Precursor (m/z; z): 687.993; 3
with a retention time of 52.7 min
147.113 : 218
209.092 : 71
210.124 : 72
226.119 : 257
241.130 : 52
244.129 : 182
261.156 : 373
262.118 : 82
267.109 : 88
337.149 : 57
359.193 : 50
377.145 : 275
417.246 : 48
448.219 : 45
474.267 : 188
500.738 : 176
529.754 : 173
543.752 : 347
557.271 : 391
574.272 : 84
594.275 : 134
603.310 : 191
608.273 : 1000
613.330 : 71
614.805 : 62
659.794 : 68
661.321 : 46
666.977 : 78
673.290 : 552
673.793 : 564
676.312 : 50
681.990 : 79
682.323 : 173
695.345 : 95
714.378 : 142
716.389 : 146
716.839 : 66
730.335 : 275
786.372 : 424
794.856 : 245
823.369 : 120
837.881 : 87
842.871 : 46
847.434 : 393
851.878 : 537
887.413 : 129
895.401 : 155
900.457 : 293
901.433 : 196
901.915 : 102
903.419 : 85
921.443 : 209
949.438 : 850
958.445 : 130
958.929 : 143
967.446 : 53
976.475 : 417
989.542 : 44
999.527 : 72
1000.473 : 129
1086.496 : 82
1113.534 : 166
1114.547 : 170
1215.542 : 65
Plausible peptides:
1) TREGNDLYHEMIEGGVNK - 99%
Mods: none | Elemental formula: C86H136N26O31S | Monoisotopic mass: 2060.9586 Da | Intensity explained: 71% | Bond coverage: 12 of 17 | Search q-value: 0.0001
Peak annotations:
147.113: y1
241.130: b2-NH3
244.129: y2-NH3
261.156: y2
267.109: int. HE
337.149: b6^2+
417.246: y4
474.267: y5
543.752: b9^2+
557.271: y10^2+
603.310: y6
608.273: b10^2+
673.290: b6
673.793: b11^2+
681.990: parent-H2O^3+
682.323: parent-NH3^3+
695.345: y12^2+
716.389: y7
730.335: b12^2+
786.372: b7
794.856: b13^2+
823.369: b14^2+
842.871: b15-H2O^2+
847.434: y8
851.878: b15^2+
921.443: a8
949.438: b8
976.475: y9
1086.496: b9
1113.534: y10
1114.547: y10 iso1
1215.542: b10

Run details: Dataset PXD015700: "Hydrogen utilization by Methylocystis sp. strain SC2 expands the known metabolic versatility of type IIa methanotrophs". The specimen is from Methylocystis hydrogenophila. Digest: trypsin. Tandem mass spectra were obtained on Q Exactive.